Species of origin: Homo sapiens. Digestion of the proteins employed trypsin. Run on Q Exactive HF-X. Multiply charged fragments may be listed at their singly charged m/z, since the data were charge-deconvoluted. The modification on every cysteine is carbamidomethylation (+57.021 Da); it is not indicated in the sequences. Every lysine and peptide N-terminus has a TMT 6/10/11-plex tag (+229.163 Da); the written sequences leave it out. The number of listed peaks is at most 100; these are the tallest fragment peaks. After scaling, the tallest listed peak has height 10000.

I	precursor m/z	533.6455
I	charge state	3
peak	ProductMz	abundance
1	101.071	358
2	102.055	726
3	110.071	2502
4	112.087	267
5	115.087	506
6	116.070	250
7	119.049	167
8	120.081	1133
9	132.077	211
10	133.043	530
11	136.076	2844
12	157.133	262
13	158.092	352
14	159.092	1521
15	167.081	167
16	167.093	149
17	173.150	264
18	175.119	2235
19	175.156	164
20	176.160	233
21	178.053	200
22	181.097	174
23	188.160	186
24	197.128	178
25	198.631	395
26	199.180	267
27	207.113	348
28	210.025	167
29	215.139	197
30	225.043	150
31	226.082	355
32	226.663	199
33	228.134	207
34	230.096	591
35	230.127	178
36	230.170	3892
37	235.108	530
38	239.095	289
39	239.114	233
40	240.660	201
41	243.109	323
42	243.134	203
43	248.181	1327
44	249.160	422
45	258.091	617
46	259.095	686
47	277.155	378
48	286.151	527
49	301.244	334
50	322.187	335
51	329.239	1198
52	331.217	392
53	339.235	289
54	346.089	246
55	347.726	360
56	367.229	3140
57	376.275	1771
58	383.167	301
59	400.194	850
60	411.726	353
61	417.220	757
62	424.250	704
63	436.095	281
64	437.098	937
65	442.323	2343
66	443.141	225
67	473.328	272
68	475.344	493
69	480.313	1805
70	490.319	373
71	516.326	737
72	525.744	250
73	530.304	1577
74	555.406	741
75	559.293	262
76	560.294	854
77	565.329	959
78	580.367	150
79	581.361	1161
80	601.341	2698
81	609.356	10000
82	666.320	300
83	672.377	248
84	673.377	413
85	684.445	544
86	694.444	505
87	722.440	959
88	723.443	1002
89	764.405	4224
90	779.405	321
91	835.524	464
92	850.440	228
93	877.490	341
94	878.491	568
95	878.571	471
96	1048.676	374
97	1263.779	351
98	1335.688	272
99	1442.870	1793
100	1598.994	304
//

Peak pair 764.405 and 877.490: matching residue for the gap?
The separation is 113.085, consistent with leucine or isoleucine (L/I) at residue mass 113.084.

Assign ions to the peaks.
101.071 (Q immonium) | 102.055 (E immonium) | 110.071 (H immonium) | 112.087 (R-NH3 immonium) | 136.076 (Y immonium) | 158.092 (y1-NH3) | 175.119 (y1) | 207.113 (internal-YA-CO) | 215.139 (internal-LE-CO) | 228.134 (internal-IN) | 230.170 (intact tag) | 235.108 (internal-YA) | 240.660 (b2²⁺) | 243.109 (internal-NQ) | 243.134 (internal-LE) | 249.160 (internal-IY-CO) | 277.155 (internal-IY) | 286.151 (y2-NH3) | 339.235 (a1) | 367.229 (b1) | 400.194 (y3-NH3) | 417.220 (y3) | 480.313 (b2) | 530.304 (y4) | 581.361 (a3) | 601.341 (y5) | 609.356 (b3) | 694.444 (a4) | 722.440 (b4) | 764.405 (y6) | 835.524 (b5) | 877.490 (y7)

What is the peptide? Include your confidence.
HLEIIYAINQR 0.99